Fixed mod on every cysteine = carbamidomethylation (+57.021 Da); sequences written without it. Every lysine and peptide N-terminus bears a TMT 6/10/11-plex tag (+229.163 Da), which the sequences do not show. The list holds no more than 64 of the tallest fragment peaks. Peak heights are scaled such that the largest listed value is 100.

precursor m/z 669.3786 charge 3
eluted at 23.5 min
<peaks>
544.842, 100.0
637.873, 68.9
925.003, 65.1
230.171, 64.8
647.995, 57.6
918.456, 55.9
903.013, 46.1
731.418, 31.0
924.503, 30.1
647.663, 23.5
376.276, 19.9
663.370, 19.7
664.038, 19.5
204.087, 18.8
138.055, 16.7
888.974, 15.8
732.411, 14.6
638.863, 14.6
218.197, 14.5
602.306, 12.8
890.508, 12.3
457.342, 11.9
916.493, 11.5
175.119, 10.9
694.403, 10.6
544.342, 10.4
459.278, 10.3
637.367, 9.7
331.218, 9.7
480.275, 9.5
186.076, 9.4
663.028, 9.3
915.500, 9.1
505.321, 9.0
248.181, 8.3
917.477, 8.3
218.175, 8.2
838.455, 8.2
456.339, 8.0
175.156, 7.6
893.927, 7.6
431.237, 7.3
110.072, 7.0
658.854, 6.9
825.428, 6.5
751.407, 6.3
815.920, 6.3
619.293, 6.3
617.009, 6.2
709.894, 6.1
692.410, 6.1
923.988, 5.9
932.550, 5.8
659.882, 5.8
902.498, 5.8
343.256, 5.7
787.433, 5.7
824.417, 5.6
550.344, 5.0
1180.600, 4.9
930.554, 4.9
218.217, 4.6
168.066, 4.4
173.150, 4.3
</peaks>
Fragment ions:
- y5++, 544.842
- y7++, 637.873
- tag ion, 230.171
- b6, 918.456
- y4, 731.418
- y1, 376.276
- prec-H2O+++, 663.370
- y8++, 694.403
- b2, 459.278
- b1, 331.218
- y2, 505.321
- y10++, 838.455
- b9++, 751.407
- b10++, 815.920
Matches: {"TQCIADKPEEK": 0.99}
Modified residues: only the fixed ones
Precursor mass error: +0.9 ppm
Share of listed intensity explained: 40%
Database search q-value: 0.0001
From protein: Latent transforming growth factor beta binding protein 3 (Ltbp3, A0A8I6AVC5)
Protein positions: 389-399
Stretches of unproven order: A5-D6, P8-E9

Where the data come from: The sample derives from Rattus norvegicus. Sample conditions: material: adenohypophysis; multiplexed conditions: negative control and GnRH (gonadorelin) treated. The digestion used trypsin. Instrument: Q Exactive HF; fragmentation: HCD.